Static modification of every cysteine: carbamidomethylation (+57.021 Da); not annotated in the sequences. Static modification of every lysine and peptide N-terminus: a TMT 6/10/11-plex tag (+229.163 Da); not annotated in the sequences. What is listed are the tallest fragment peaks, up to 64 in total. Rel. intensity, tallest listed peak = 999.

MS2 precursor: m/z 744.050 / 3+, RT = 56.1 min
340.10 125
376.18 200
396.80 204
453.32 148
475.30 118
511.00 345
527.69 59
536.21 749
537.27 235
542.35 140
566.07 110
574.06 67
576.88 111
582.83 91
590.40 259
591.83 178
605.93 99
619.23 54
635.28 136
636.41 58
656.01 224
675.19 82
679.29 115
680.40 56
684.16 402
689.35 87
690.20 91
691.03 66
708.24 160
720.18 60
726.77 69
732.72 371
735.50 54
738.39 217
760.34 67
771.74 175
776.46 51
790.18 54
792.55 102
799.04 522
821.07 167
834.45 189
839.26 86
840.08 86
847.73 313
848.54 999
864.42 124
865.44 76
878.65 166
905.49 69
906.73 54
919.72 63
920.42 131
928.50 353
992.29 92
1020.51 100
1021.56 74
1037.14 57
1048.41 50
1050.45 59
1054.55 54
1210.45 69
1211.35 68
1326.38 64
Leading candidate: QAHILLDCGEDNVCK
Reliability: 0.99
Chemical formula: C88[13C]8H158N24[15N]2O30S2; Intensity explained: 44%; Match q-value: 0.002
Peak identities:
y1	376.18
y2	536.21
y3	635.28
y5	864.42
y7	1050.45
y8	1210.45
y8^2+	605.93
y11^2+	776.46
b3	566.07
b4	679.29
b4^2+	340.10
b5	792.55
b5^2+	396.80
b6	905.49
b6^2+	453.32
b7	1020.51
b7^2+	511.00
b10^2+	684.16
b13^2+	847.73
b11-18^2+ or b11-17^2+	732.72
y2 M+1	537.27
y3 M+1	636.41
b4 M+1	680.40
y5 M+1	865.44
b7 M+1	1021.56

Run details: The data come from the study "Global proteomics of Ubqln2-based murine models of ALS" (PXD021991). Species listed for the study: Homo sapiens and Mus musculus. Urea lysis, reduction/alkylation, methanol-chloroform precipitation, LysC/trypsin digestion, TMT10-plex labelling, basic-pH reversed-phase fractionation (12 fractions), nanoLC C18 with SPS-MS3 on an Orbitrap Fusion. The sample: material: hippocampus; tmt channels: Ubqln2 knockout and wild type littermates mixed; method: TMT10-plex SPS-MS3, Orbitrap Fusion; fraction: 2. For digestion, trypsin was used. The technique used to fragment the peptides was CID. Fragment masses are of low resolution, good to about 0.5 m/z.